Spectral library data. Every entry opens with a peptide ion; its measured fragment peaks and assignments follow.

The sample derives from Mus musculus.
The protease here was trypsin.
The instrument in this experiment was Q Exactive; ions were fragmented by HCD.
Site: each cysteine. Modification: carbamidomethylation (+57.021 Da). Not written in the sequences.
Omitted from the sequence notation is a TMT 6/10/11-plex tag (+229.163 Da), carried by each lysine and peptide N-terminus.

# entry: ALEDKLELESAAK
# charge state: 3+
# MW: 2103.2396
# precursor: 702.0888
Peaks
110.072 , 0.16
120.081 , 0.37
156.077 , 0.06
175.119 , 0.09
176.160 , 0.07
188.160 , 0.09
230.171 , 1.00 tag ion
273.213 , 0.12 a1
288.203 , 0.07
301.208 , 0.27 b1
331.214 , 0.07
371.227 , 0.13
376.276 , 0.26 y1
380.732 , 0.14
414.292 , 0.14 b2
447.314 , 0.13 y2
471.314 , 0.10
504.371 , 0.09
508.314 , 0.09 b5²⁺
542.351 , 0.32
543.338 , 0.06 b3
564.856 , 0.07 b6²⁺
604.387 , 0.19
605.384 , 0.21 y4
629.377 , 0.15 b7²⁺
641.429 , 0.07
655.330 , 0.08
658.362 , 0.24 b4
661.423 , 0.06
689.420 , 0.37
723.952 , 0.10 y9²⁺
724.453 , 0.10 y9²⁺+i
734.424 , 0.07 y5
741.446 , 0.15
750.441 , 0.06 b9²⁺
760.457 , 0.19
831.494 , 0.10
847.510 , 0.08 y6
974.066 , 0.14
1017.555 , 0.06
$$$$
Estimated confidence: secure